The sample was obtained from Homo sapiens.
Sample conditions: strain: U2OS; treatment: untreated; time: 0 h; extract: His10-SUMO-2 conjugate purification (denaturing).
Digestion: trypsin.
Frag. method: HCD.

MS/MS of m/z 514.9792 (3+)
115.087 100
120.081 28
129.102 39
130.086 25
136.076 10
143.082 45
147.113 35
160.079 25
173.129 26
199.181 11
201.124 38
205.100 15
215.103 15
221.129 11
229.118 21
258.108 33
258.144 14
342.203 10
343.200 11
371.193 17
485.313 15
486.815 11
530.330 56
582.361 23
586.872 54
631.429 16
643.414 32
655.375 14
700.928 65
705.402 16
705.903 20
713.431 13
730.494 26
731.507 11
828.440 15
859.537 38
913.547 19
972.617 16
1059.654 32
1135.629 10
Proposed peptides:
1) (carb)-VDLLSLEVSRIKK: firm
Modifications: carbamylation on the N-terminus | Error: +1.1 ppm | Explained intensity: 72% | Protein match: BEN domain-containing protein 3 (BEND3, Q5T5X7) | Taxon: Homo sapiens | Neutral mass: 1541.916 Da | Order not shown by the fragments: S9-K12
Peaks accounted for: 147.113 (y1), 631.429 (y5), 730.494 (y6), 859.537 (y7), 972.617 (y8), 486.815 (y8^2), 1059.654 (y9), 530.330 (y9^2), 586.872 (y10^2), 643.414 (y11^2), 700.928 (y12^2), 143.082 (b1), 258.108 (b2), 371.193 (b3), 129.102 (y1-H2O), 130.086 (y1-NH3), 115.087 (a1), 343.200 (a3), 173.129 (internal-LS-CO), 201.124 (internal-LS), 229.118 (internal-DL), 342.203 (internal-DLL)